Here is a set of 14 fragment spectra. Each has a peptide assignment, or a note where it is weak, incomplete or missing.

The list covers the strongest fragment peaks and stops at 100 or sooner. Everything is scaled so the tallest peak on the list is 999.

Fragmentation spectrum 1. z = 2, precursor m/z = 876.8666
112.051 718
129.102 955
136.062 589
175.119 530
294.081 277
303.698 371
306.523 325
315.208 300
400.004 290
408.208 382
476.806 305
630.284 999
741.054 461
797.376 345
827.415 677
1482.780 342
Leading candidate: not identified

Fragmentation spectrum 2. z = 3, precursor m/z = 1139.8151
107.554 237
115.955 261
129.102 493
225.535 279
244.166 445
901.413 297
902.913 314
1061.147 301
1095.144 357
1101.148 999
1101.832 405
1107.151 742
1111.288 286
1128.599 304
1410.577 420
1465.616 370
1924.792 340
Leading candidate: unidentified

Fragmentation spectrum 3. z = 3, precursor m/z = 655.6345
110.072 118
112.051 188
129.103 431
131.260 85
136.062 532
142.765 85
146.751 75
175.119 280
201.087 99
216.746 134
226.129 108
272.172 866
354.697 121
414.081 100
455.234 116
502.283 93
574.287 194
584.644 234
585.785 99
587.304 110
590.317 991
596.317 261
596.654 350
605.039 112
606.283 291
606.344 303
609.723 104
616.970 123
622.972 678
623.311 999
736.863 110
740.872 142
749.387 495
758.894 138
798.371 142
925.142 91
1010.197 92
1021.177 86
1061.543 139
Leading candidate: no peptide assigned

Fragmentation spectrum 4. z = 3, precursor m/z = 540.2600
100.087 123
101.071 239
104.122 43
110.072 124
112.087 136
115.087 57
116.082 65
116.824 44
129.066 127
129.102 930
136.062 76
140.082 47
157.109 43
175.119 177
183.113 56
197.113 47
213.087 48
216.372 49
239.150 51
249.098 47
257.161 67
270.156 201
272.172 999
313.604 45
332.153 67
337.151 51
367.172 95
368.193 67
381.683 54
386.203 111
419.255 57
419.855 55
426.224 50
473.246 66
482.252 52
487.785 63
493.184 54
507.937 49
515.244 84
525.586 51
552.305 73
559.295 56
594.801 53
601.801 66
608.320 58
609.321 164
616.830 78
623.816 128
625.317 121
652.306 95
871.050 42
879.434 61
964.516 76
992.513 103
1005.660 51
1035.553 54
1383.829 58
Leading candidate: none found

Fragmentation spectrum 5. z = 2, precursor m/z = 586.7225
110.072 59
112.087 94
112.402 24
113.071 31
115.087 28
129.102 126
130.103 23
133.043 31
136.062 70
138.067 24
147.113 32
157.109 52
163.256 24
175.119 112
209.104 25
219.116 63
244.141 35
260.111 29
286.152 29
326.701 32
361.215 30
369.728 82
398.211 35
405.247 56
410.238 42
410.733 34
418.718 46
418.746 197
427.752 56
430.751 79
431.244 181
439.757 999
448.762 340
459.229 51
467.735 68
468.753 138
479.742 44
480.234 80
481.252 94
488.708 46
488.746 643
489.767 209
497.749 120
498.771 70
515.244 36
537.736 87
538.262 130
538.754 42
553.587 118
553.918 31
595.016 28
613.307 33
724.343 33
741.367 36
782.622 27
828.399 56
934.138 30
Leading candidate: no reliable match

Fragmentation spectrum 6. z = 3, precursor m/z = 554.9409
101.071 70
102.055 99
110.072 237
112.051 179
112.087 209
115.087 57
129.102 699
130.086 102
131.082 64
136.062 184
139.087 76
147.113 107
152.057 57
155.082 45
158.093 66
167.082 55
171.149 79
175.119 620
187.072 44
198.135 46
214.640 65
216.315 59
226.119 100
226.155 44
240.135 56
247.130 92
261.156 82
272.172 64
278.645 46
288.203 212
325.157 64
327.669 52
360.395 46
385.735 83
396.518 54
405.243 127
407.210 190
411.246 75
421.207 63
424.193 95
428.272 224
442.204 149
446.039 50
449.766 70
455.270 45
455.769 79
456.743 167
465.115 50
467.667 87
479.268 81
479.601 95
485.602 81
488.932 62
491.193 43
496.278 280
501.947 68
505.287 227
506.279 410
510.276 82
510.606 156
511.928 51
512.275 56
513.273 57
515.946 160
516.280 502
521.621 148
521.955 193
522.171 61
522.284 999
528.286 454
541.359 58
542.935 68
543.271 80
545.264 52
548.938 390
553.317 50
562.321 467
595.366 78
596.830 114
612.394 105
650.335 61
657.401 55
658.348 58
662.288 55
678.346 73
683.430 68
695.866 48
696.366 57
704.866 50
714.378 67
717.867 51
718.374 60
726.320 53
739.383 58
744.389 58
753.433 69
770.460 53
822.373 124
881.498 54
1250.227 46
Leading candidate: ESRS[Phospho]PQQSAALPRR 98%
Mass error: +0.6 ppm; Cleavages seen: 9 of 13; Organism: Homo sapiens
Matched peaks: 101.071 is Q immonium, 102.055 is a1, 112.087 is R-NH3 immonium, 158.093 is y1-NH3, 175.119 is y1, 214.640 is y3++, 385.735 is y7++, 411.246 is y3-NH3, 428.272 is y3, 442.204 is b4-H3PO4, 449.766 is y8++, 511.928 is y13+++, 522.171 is b4-H2O, 522.284 is precursor-H3PO4+++, 541.359 is y4, 548.938 is precursor-H2O+++, 553.317 is y10-H2O++, 562.321 is y10++, 595.366 is y5-NH3, 596.830 is y11-H3PO4++, 612.394 is y5, 683.430 is y6, 695.866 is b13-H3PO4++, 696.366 is b13-H3PO4++ isotope, 753.433 is y7-NH3, 770.460 is y7, 881.498 is y8-NH3

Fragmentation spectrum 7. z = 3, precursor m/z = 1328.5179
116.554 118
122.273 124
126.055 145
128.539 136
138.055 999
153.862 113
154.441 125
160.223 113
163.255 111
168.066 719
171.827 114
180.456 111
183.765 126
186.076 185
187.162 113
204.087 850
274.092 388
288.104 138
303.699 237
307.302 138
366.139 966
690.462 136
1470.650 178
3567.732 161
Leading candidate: no peptide assigned

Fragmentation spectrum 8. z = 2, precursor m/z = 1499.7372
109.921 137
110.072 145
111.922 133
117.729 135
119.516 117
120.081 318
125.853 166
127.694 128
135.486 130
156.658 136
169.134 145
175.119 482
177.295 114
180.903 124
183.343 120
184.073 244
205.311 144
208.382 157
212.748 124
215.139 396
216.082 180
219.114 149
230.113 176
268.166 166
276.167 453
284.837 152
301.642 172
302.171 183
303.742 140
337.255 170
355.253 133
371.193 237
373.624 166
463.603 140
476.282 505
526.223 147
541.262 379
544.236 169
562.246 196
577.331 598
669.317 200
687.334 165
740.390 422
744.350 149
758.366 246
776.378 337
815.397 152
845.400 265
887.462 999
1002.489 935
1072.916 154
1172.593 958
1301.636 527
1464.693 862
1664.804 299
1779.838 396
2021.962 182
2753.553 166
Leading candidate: not identified

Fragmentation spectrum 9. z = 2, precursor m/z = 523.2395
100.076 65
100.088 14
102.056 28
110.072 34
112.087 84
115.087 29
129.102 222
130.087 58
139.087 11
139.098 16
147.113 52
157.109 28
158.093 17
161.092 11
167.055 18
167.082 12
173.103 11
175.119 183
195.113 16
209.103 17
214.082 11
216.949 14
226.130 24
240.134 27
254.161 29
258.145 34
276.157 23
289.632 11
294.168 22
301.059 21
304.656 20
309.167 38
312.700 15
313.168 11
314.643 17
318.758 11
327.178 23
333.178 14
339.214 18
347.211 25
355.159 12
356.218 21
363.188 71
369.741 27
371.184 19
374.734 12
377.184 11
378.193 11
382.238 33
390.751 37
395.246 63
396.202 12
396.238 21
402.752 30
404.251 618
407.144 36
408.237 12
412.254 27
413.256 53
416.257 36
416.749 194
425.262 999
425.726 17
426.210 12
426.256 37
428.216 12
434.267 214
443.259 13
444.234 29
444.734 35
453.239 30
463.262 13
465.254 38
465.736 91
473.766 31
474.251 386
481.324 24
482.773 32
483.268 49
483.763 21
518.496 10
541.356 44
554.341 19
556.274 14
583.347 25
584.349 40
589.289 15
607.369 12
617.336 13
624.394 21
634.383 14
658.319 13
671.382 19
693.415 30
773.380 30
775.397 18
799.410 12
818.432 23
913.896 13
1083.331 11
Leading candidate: none found

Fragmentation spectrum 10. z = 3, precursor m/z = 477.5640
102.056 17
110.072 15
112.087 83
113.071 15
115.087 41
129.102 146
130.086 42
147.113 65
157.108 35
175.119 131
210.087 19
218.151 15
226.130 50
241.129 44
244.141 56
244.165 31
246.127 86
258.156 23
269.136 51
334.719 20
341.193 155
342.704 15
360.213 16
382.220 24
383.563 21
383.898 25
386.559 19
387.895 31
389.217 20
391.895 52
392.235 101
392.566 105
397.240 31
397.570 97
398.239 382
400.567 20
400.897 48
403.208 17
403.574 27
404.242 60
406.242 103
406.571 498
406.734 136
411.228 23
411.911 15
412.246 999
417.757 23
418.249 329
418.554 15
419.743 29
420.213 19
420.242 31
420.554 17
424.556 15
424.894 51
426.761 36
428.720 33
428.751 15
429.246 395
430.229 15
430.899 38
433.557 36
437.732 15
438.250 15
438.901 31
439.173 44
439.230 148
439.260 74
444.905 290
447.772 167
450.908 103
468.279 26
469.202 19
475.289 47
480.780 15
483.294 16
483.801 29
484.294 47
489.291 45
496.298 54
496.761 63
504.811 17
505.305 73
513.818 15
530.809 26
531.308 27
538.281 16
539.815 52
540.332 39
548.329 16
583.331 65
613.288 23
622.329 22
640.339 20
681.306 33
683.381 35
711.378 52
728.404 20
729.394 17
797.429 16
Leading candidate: no reliable match

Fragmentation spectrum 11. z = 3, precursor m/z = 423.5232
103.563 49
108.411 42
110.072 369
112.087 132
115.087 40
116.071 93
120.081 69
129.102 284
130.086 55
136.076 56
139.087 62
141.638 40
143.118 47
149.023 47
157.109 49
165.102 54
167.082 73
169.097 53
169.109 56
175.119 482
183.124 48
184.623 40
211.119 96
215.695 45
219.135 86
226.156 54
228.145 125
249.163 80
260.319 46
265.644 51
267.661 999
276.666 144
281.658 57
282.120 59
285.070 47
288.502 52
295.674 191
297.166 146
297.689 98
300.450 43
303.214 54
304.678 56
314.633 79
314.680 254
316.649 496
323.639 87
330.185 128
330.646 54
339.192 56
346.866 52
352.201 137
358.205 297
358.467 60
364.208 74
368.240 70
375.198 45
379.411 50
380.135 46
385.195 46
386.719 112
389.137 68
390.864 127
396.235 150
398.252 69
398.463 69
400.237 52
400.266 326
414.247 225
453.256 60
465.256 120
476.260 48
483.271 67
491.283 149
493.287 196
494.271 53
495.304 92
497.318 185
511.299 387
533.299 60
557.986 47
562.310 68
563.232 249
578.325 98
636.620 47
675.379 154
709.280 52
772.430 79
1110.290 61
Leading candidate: none found

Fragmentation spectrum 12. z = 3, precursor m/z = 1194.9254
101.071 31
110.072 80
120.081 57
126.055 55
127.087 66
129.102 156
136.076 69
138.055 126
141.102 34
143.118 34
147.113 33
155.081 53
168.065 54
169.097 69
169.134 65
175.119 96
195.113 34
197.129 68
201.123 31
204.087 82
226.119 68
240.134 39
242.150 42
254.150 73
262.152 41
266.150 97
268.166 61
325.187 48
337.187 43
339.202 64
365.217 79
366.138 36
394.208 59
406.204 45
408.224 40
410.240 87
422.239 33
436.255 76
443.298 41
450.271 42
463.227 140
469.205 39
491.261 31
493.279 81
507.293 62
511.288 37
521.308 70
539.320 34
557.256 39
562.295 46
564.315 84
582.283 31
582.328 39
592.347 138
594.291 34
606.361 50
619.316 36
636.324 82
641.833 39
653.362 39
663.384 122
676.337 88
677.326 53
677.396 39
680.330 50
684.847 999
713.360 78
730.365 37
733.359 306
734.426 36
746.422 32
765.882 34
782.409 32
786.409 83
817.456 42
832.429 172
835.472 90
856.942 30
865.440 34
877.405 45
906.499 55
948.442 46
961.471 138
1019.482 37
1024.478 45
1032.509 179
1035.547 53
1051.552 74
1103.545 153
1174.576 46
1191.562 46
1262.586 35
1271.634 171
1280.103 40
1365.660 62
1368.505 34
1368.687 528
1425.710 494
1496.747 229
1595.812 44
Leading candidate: none found

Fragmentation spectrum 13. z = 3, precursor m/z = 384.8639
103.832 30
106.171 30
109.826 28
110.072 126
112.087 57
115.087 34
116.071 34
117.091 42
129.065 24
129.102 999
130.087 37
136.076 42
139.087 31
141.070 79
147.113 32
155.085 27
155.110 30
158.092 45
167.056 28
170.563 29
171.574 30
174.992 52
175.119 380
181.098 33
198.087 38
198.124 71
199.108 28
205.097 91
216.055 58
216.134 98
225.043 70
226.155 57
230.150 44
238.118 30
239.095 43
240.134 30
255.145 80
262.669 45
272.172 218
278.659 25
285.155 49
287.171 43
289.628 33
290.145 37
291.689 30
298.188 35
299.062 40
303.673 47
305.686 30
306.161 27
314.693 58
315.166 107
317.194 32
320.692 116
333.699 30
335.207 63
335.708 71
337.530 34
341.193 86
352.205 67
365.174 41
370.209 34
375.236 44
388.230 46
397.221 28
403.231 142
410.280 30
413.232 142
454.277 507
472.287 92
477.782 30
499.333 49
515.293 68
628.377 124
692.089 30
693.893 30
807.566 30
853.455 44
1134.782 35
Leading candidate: not identified

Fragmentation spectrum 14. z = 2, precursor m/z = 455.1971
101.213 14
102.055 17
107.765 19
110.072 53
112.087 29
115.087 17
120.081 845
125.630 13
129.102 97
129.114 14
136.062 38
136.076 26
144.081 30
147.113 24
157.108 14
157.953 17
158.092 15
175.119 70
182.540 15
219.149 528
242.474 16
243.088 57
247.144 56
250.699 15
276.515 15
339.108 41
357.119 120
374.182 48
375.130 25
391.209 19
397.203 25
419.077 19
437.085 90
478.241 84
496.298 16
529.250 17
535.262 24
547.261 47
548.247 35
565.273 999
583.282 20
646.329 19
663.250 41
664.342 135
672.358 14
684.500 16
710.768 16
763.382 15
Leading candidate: FVSS[Phospho]FSR 55%; else FVSSFS[Phospho]R 30%; else FVS[Phospho]SFSR 10%
Organism: Homo sapiens
Matched peaks under the best match: 112.087 is R-NH3 immonium, 120.081 is F immonium, 129.114 is R immonium, 157.108 is y1-H2O, 158.092 is y1-NH3, 175.119 is y1, 219.149 is a2, 247.144 is b2, 391.209 is y3-H2O, 478.241 is y4-H3PO4, 565.273 is y5-H3PO4, 663.250 is y5, 664.342 is y6-H3PO4

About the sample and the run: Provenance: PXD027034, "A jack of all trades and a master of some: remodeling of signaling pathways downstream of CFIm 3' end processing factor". The origin of the sample is Homo sapiens. Data were collected on Q Exactive HF.